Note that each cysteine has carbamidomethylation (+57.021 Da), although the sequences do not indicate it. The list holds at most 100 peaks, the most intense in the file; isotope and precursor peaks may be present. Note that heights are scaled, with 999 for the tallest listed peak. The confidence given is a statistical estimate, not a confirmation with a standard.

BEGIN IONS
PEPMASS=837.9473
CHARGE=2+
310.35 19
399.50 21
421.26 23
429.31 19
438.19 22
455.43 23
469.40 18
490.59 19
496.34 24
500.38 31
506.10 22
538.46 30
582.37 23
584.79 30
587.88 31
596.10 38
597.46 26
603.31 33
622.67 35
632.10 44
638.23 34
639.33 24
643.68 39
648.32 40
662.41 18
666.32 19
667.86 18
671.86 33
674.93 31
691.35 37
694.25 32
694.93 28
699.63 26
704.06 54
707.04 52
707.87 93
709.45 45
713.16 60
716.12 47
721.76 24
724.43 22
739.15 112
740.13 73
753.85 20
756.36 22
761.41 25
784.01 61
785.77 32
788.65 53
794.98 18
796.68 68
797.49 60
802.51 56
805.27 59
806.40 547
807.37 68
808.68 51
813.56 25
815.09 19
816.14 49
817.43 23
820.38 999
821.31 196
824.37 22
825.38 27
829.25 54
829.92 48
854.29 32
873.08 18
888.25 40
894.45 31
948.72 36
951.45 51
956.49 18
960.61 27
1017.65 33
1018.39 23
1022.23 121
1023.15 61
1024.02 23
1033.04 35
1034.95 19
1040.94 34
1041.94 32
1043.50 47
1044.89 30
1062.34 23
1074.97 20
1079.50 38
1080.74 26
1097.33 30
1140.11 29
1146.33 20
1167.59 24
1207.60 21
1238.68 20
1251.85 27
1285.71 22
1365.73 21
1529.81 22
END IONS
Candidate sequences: {"VVAGPGDKPM(+15.99)IGVQYK": "fairly confident"}
PTMs: oxidation on M10
Molecular formula: C75H123N19O22S
Monoisotopic mass: 1673.8811 Da
Share of listed intensity explained: 6%
Backbone bonds with an ion: 6 of 15
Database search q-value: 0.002
Species: Ceratopteris richardii
Fragment ions: y3 at 438.19; b7 at 596.10; b8 at 724.43; y14^2 at 739.15; y7 at 854.29; y9 at 1079.50; b14 at 1365.73

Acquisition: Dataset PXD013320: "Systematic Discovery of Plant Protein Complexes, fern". The sample under study is from Ceratopteris richardii. Recorded for this sample: run type: fraction series; material: frond extract; extract: native extract, size exclusion chromatography. Protein cleavage by trypsin. Spectra from Orbitrap Fusion. The fragment scans are low resolution (about ±0.5 m/z).